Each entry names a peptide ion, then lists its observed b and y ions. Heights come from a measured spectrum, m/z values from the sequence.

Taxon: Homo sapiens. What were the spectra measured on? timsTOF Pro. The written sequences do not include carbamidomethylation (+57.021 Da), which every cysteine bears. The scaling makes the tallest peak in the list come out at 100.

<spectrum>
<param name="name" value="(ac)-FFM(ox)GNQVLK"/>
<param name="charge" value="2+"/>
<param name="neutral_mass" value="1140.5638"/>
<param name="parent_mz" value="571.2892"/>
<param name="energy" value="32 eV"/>
<ms2>
<peak mz="260.1969" height="51" assignment="y2"/>
<peak mz="337.1547" height="67" assignment="b2"/>
<peak mz="359.2653" height="22" assignment="y3"/>
<peak mz="484.1901" height="37" assignment="b3"/>
<peak mz="487.3239" height="33" assignment="y4"/>
<peak mz="541.2115" height="24" assignment="b4"/>
<peak mz="601.3668" height="51" assignment="y5"/>
<peak mz="655.2545" height="36" assignment="b5"/>
<peak mz="658.3882" height="100" assignment="y6"/>
<peak mz="783.3130" height="20" assignment="b6"/>
<peak mz="805.4236" height="60" assignment="y7"/>
<peak mz="882.3815" height="29" assignment="b7"/>
<peak mz="952.4921" height="28" assignment="y8"/>
</ms2>
</spectrum>

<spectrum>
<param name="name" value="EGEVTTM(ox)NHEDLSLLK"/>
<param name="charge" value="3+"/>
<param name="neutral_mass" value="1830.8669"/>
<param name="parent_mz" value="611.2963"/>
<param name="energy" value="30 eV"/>
<ms2>
<peak mz="260.1969" height="54" assignment="y2"/>
<peak mz="316.1139" height="31" assignment="b3"/>
<peak mz="373.2809" height="53" assignment="y3"/>
<peak mz="415.1823" height="9" assignment="b4"/>
<peak mz="460.3130" height="42" assignment="y4"/>
<peak mz="477.7664" height="48" assignment="y8(2+)"/>
<peak mz="534.7878" height="22" assignment="y9(2+)"/>
<peak mz="573.3970" height="7" assignment="y5"/>
<peak mz="608.3055" height="42" assignment="y10(2+)"/>
<peak mz="658.8294" height="33" assignment="y11(2+)"/>
<peak mz="688.4240" height="7" assignment="y6"/>
<peak mz="709.3532" height="100" assignment="y12(2+)"/>
<peak mz="758.8875" height="62" assignment="y13(2+)"/>
<peak mz="817.4666" height="38" assignment="y7"/>
<peak mz="823.4087" height="22" assignment="y14(2+)"/>
<peak mz="843.3880" height="24" assignment="b15(2+)"/>
<peak mz="851.9194" height="31" assignment="y15(2+)"/>
<peak mz="954.5255" height="49" assignment="y8"/>
<peak mz="1068.5684" height="28" assignment="y9"/>
<peak mz="1215.6038" height="24" assignment="y10"/>
</ms2>
</spectrum>

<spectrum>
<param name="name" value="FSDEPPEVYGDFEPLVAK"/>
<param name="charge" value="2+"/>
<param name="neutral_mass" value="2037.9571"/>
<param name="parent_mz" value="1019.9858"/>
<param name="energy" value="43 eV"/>
<ms2>
<peak mz="479.1772" height="64" assignment="b4"/>
<peak mz="527.3552" height="100" assignment="y5"/>
<peak mz="576.2300" height="45" assignment="b5"/>
<peak mz="656.3978" height="37" assignment="y6"/>
<peak mz="802.3254" height="30" assignment="b7"/>
<peak mz="901.3938" height="67" assignment="b8"/>
<peak mz="975.5146" height="42" assignment="y9"/>
<peak mz="1064.4572" height="72" assignment="b9"/>
<peak mz="1121.4786" height="58" assignment="b10"/>
<peak mz="1138.5779" height="55" assignment="y10"/>
<peak mz="1237.6464" height="36" assignment="y11"/>
<peak mz="1366.6890" height="29" assignment="y12"/>
<peak mz="1383.5740" height="34" assignment="b12"/>
<peak mz="1560.7944" height="27" assignment="y14"/>
</ms2>
</spectrum>

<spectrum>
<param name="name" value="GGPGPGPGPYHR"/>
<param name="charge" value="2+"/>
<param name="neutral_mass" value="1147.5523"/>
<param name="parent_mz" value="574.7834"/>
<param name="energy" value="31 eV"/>
<ms2>
<peak mz="312.1779" height="83" assignment="y2"/>
<peak mz="366.1772" height="43" assignment="b5"/>
<peak mz="423.1987" height="30" assignment="b6"/>
<peak mz="520.2514" height="74" assignment="b7"/>
<peak mz="572.2939" height="100" assignment="y4"/>
<peak mz="577.2729" height="37" assignment="b8"/>
<peak mz="629.3154" height="75" assignment="y5"/>
<peak mz="726.3682" height="55" assignment="y6"/>
<peak mz="783.3896" height="52" assignment="y7"/>
<peak mz="837.3890" height="49" assignment="b10"/>
<peak mz="880.4424" height="64" assignment="y8"/>
<peak mz="937.4639" height="42" assignment="y9"/>
<peak mz="974.4479" height="29" assignment="b11"/>
<peak mz="1034.5166" height="11" assignment="y10"/>
</ms2>
</spectrum>

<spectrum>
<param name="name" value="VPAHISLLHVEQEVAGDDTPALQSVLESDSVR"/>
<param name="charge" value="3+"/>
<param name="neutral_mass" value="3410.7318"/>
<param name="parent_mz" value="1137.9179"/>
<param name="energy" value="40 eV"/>
<ms2>
<peak mz="274.1874" height="49" assignment="y2"/>
<peak mz="361.2194" height="38" assignment="y3"/>
<peak mz="476.2463" height="25" assignment="y4"/>
<peak mz="563.2784" height="22" assignment="y5"/>
<peak mz="616.8277" height="75" assignment="y11(2+)"/>
<peak mz="692.3210" height="33" assignment="y6"/>
<peak mz="700.8726" height="39" assignment="y13(2+)"/>
<peak mz="718.4246" height="16" assignment="b7"/>
<peak mz="727.3936" height="28" assignment="b13(2+)"/>
<peak mz="776.9277" height="31" assignment="b14(2+)"/>
<peak mz="805.4050" height="100" assignment="y7"/>
<peak mz="812.4463" height="50" assignment="b15(2+)"/>
<peak mz="831.5087" height="20" assignment="b8"/>
<peak mz="840.9570" height="40" assignment="b16(2+)"/>
<peak mz="898.4705" height="38" assignment="b17(2+)"/>
<peak mz="904.4734" height="35" assignment="y8"/>
<peak mz="930.4527" height="30" assignment="y18(2+)"/>
<peak mz="955.9839" height="40" assignment="b18(2+)"/>
<peak mz="991.5055" height="8" assignment="y9"/>
<peak mz="1006.5078" height="33" assignment="b19(2+)"/>
<peak mz="1067.6360" height="34" assignment="b10"/>
<peak mz="1090.5527" height="22" assignment="b21(2+)"/>
<peak mz="1119.5641" height="8" assignment="y10"/>
<peak mz="1147.0947" height="66" assignment="b22(2+)"/>
<peak mz="1211.1240" height="43" assignment="b23(2+)"/>
<peak mz="1360.7163" height="35" assignment="b26(2+)"/>
<peak mz="1425.2377" height="28" assignment="b27(2+)"/>
<peak mz="1501.7856" height="22" assignment="y14"/>
</ms2>
</spectrum>